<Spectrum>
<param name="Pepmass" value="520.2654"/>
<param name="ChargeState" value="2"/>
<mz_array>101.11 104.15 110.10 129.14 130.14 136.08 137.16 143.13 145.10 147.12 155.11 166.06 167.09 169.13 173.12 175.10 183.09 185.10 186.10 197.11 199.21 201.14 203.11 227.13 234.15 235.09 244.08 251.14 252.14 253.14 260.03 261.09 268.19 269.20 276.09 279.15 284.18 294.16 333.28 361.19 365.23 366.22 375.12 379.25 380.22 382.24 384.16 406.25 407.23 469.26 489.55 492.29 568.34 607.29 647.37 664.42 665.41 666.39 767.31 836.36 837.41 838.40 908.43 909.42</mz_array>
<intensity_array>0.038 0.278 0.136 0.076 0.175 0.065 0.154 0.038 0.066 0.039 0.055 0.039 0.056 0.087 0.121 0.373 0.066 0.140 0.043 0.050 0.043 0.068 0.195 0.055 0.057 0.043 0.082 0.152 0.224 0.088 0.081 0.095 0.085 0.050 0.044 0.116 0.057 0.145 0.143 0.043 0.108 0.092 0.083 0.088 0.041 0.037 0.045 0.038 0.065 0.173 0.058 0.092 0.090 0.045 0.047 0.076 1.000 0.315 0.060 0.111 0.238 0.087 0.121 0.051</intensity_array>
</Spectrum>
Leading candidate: MAGDPVANVR(+10.01)
Certainty: firm
Theoretical neutral mass: 1038.5156 Da
Mass error: +0.6 ppm
Matched intensity: 44%
Bonds covered: 7 of 9
Protein's organism: Homo sapiens
Neutral mass: 1038.516 Da
Stretches of unproven order: A7-N8, V9-R10
Explained peaks: 284.18 = y2; 469.26 = y4; 568.34 = y5; 665.41 = y6; 333.28 = y6(2+); 908.43 = y9; 203.11 = b2; 260.03 = b3; 375.12 = b4; 167.09 = y1-H2O; 647.37 = y6-H2O; 175.10 = a2; 185.10 = y1 or b2-H2O; 837.41 = y8 or b9-H2O; 666.39 = y6 13C; 909.42 = y9 13C

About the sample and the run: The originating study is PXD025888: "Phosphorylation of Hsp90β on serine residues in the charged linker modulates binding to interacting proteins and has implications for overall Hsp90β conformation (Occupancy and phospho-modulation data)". Material from Homo sapiens was analysed. Instrument = Orbitrap Fusion. Fragment tolerance: 0.5 m/z.